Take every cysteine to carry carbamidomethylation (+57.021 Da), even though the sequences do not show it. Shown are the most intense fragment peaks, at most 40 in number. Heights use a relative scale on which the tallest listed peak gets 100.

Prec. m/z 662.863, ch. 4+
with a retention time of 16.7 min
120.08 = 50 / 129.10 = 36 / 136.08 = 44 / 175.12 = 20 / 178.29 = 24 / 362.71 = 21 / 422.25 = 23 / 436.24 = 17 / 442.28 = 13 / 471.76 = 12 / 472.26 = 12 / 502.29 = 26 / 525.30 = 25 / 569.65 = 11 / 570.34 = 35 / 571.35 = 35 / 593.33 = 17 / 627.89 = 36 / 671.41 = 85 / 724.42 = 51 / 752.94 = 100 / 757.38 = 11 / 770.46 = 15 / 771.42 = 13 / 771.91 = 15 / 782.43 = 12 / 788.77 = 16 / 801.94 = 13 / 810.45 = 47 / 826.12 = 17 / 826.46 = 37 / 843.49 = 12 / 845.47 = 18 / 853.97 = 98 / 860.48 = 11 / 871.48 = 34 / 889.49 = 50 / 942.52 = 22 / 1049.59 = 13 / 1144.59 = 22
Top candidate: ATLRQPGFASDYSISRKPNSALLR (prob. 99%)
Molecular formula: C116H190N36O35 | Calculated mass: 2647.4194 Da | Bonds covered: 13 of 23 | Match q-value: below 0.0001 | Protein: Tudor domain-containing protein 7 (Tdrd7, Q8K1H1) | Protein positions: 121-144
What each peak is:
| m/z | ion |
|---|---|
| 120.08 | F immonium |
| 136.08 | Y immonium |
| 175.12 | y1 |
| 362.71 | b7^2+ |
| 436.24 | b8^2+ |
| 442.28 | b4 |
| 471.76 | b9^2+ |
| 502.29 | y13^3+ |
| 569.65 | y15^3+ |
| 570.34 | b5 |
| 571.35 | y10^2+ |
| 593.33 | y16^3+ |
| 627.89 | y11^2+ |
| 671.41 | y12^2+ |
| 724.42 | b7 |
| 752.94 | y13^2+ |
| 770.46 | y7 |
| 801.94 | y14-NH3^2+ |
| 810.45 | y14^2+ |
| 826.12 | y22^3+ |
| 826.46 | y22^3+ isotope |
| 843.49 | a8 |
| 853.97 | y15^2+ |
| 871.48 | b8 |
| 889.49 | y16^2+ |
| 942.52 | b9 |
| 1144.59 | b11 |

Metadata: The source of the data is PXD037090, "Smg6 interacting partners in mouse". The sample was sourced from Mus musculus. Recorded for this sample: material: chromatoid body from testis; genotype: Smg6 germ-cell conditional knockout (Ngn3-Cre); extract: DDX4 immunoprecipitation (chromatoid body isolation). The digestion used trypsin. MS instrument: LTQ Orbitrap Elite | fragmentation: HCD.